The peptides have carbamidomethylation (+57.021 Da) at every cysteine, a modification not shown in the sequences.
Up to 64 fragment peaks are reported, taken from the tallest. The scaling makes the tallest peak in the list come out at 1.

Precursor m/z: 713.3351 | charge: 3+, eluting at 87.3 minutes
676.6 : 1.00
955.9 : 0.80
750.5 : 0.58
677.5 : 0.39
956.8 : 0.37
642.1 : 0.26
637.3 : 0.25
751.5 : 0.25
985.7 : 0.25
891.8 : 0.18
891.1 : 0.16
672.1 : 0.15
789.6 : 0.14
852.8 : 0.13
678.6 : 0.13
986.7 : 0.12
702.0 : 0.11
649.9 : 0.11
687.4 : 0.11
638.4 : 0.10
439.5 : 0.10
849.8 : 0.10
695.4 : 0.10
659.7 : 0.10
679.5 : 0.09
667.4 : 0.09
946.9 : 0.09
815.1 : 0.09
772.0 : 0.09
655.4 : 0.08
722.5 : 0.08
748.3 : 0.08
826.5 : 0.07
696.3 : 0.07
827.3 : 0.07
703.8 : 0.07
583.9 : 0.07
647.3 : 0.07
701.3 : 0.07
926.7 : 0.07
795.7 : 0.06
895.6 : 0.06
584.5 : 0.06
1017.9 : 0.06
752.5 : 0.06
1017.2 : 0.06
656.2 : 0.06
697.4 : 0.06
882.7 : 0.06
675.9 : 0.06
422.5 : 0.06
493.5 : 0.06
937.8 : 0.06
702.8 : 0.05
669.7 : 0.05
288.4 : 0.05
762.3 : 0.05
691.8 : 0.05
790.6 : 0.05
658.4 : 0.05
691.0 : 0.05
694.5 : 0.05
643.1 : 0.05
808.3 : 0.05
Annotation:
y2	288.4
y10++	583.9
y14++	826.5
y15++	891.1
y16++	955.9
y16+++	637.3
Top candidate: N[+0.9840]LEEEENLGKGEYQESLR
ID confidence: speculative
Next best: NLEEEEN[+0.9840]LGKGEYQESLR (speculative)
The fragments leave the site open.
Observed mass: 2136.983 Da

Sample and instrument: The biological source of the sample is Homo sapiens. The sample: material: carotid atherosclerotic plaque tissue; clinical group: carotid atherosclerosis; method: SDS-PAGE in-gel tryptic digest, label-free LC-MS/MS; fraction: gel band 2. The proteins were cleaved with trypsin. Method used for fragmentation: CID. MS2 resolution: low (0.5 m/z tolerance).